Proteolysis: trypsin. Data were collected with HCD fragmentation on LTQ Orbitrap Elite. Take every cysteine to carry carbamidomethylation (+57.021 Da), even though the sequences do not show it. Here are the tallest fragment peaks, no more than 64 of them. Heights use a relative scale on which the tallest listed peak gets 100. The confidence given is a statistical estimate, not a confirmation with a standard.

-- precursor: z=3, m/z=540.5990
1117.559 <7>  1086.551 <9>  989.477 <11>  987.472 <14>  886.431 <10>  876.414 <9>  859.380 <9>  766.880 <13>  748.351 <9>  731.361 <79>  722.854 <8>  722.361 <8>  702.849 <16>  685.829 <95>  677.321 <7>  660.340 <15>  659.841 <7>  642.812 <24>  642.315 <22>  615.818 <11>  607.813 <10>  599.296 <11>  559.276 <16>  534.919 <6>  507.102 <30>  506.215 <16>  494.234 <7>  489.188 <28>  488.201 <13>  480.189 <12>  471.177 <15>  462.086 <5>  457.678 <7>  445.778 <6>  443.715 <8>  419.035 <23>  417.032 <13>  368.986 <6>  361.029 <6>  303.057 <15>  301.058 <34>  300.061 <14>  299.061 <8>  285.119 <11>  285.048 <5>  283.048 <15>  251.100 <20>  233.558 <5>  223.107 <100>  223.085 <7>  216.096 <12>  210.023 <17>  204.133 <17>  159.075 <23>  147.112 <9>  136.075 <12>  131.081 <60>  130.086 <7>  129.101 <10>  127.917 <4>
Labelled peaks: {"y1 +K": 147.112, "y2 +G": 204.133, "y7": 748.351, "y8 +Q": 876.414, "y9 +I": 989.477, "y10 +Q": 1117.559, "y10++": 559.276, "y11++ +I": 615.818, "y13++ +SS": 702.849, "y14++ +G": 731.361, "y15++ +A": 766.880, "b2 +SA": 159.075, "b3 +G": 216.096, "y1-H2O": 129.101, "y1-NH3": 130.086, "y8-NH3": 859.380, "y14-H2O++": 722.361, "y14-NH3++": 722.854, "b4-H2O": 285.119, "b13-H2O++": 642.315, "b13-NH3++": 642.812, "a2": 131.081, "prec-NH3+++": 534.919, "internal KDED": 488.201}
Plausible peptides:
  SAGSSIQIQGKDEDGK [99%]
Molecular formula: C65H110N20O28; Monoisotopic mass: 1618.7798 Da; Error: -2.9 ppm; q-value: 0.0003